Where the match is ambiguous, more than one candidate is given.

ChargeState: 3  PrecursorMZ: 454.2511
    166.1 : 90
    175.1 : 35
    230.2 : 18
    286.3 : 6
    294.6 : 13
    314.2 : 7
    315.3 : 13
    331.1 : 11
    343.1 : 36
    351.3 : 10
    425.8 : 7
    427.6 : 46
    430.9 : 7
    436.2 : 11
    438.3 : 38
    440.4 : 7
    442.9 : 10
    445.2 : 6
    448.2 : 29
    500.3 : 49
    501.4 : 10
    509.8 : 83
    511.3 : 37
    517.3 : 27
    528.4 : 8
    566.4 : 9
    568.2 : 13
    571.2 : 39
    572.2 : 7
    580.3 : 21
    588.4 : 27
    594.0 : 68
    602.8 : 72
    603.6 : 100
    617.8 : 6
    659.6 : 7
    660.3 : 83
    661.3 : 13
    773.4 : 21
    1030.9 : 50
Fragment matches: y2^2+ 166.1, y1 175.1, y5^2+ 294.6, y2-NH3 314.2, a1 315.3, y2 331.1, b1 343.1, y6^2+ 351.3, y7^2+ 425.8, b2 440.4, prec-H2O^3+ 448.2, y4-NH3 500.3, y4-NH3 M+1 501.4, y9^2+ 509.8, b3 511.3, y4 517.3, y5 588.4, b9^2+ 594.0, b4 660.3, b4 M+1 661.3, b5 773.4
Interpretation: [+229.1629]-IPAC[+45.9877]IAGERR (prob. 99%)
Modifications: a TMT 6/10/11-plex tag on the N-terminus and methylthio (MMTS) blocking on C4 | Elemental formula: C54[13C]4H102N17[15N]O15S2 | Bonds covered: 8 of 9 | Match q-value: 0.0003 | Measured neutral mass: 1359.731 Da | Order taken from the database: G7-E8

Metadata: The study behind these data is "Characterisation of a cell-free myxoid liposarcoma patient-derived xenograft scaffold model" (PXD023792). Organism(s): Homo sapiens. Sample details: material: decellularised tumour scaffold; clinical group: myxoid liposarcoma. The proteins underwent trypsin digestion. Measured on Orbitrap Fusion (CID). Fragment tolerance: 0.5 m/z.